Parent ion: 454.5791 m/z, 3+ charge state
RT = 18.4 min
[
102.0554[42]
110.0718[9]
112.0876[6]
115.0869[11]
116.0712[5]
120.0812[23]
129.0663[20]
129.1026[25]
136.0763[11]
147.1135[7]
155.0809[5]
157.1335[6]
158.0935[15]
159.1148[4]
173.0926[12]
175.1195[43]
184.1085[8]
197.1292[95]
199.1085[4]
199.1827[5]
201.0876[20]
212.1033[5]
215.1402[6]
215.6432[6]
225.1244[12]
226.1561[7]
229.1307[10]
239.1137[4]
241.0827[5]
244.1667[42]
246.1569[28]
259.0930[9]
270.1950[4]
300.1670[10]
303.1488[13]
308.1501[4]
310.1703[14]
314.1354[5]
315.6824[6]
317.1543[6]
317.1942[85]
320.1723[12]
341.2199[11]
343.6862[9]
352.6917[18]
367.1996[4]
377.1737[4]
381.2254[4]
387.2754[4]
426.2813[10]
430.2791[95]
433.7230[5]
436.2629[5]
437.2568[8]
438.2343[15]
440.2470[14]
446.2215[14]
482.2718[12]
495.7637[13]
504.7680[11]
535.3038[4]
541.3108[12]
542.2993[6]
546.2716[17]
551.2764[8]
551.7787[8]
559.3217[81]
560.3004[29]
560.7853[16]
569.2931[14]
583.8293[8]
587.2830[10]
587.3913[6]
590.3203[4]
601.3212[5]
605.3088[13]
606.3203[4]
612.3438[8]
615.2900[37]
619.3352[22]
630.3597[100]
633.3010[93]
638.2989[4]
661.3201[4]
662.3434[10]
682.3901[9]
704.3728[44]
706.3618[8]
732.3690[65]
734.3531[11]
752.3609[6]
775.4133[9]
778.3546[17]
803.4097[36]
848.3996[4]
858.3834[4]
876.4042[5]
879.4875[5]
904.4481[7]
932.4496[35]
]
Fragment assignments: 102.0554 = imm. E, 112.0876 = imm. R-NH3, 136.0763 = imm. Y, 158.0935 = y1-NH3+, 173.0926 = int. AE-CO, 175.1195 = y1+, 201.0876 = int. AE, 215.6432 = y4++, 229.1307 = y2-NH3+, 246.1569 = y2+, 300.1670 = y3-NH3+, 303.1488 = b2-NH3+, 308.1501 = b5-H2O++, 314.1354 = int. PES, 315.6824 = y6++, 317.1543 = b5++, 317.1942 = y3+, 320.1723 = b2+, 430.2791 = y4+, 541.3108 = y5-H2O+, 542.2993 = y5-NH3+, 546.2716 = b4+, 559.3217 = y5+, 605.3088 = a5+, 612.3438 = y6-H2O+, 615.2900 = b5-H2O+, 630.3597 = y6+, 633.3010 = b5+, 704.3728 = a6+, 732.3690 = b6+, 775.4133 = a7+, 803.4097 = b7+, 932.4496 = b8+
Likeliest peptide: YRPESVAEIAAR, probability 99%
Modified residues: none; Share of listed intensity explained: 57%; Bonds covered: 9 of 11; Source protein: TldD protein (SAMN02745219_01738, A0A1M6GHM3); Protein positions: 203-214; Residues the ladder does not order: Y1-R2, P3-E4

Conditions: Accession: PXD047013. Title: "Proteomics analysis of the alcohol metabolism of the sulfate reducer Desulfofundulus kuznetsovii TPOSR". The sample was sourced from Desulfofundulus sp. TPOSR. Sample details: strain: TPOSR (DSM 110707); genome: GCF_011393055.1; material: cells; treatment: lactate (20 mM) as electron donor; time: mid-exponential phase. Digest: trypsin. Run on Orbitrap Exploris 480, fragmented with HCD.